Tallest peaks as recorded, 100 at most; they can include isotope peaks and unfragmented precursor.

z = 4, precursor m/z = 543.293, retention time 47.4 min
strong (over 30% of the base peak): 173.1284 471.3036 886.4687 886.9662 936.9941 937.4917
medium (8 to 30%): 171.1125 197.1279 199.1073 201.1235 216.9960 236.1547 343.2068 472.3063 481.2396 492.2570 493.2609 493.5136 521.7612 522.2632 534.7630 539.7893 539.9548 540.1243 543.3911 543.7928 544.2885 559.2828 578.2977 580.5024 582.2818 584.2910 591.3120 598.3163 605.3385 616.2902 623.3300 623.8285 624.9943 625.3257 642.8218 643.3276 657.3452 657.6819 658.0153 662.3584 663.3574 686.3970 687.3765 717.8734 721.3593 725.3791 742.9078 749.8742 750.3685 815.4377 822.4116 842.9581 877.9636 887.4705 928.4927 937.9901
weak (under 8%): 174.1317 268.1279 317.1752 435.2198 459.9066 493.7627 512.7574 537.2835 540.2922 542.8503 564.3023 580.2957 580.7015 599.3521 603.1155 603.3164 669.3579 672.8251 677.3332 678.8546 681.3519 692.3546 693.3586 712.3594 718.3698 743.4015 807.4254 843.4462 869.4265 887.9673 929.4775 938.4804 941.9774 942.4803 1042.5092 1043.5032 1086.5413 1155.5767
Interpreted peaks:
* 471.30 = y4
* 236.15 = y4^2
* 599.35 = y5 +Q
* 686.40 = y6 +S
* 815.44 = y7 +E
* 742.91 = y13^2
* 807.43 = y14^2 +E
* 842.96 = y15^2 +A
* 886.47 = y16^2 +S
* 591.31 = y16^3
* 936.99 = y17^2 +T
* 624.99 = y17^3
* 657.35 = y18^3 +P
* 493.26 = y18^4
* 201.12 = b2 +SL
* 669.36 = y6-NH3
* 877.96 = y16-NH3^2
* 928.49 = y17-NH3^2
* 173.13 = a2
* 174.13 = a2 M+1
* 472.31 = y4 M+1
* 493.51 = y18^4 M+1
* 493.76 = y18^4 M+2
* 625.33 = y17^3 M+1
* 657.68 = y18^3 M+1
* 658.02 = y18^3 M+2
* 886.97 = y16^2 M+1
* 887.47 = y16^2 M+2
* 887.97 = y16^2 M+3
* 937.49 = y17^2 M+1
* 937.99 = y17^2 M+2
ID: SLPTSAEERISALESQPARK (prob. 0.99)
Mods: none | Formula: C91H156N28O33 | Calculated mass: 2169.1390 Da | Intensity explained: 49% | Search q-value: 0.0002 | Protein: Protein PRRC2C (Prrc2c, Q3TLH4) | Protein's organism: Mus musculus

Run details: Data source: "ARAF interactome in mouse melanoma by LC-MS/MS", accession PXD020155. Source species: Mus musculus. Sample conditions: strain: NRAS-mutated mouse melanoma cells; material: cultured melanoma cells; medium: HAM F-12 with 10% fetal bovine serum; extract: anti-ARAF immunoprecipitation, on-bead tryptic digest. The peptides result from digestion with trypsin. Tandem mass spectra were obtained on Q Exactive HF-X by means of HCD fragmentation.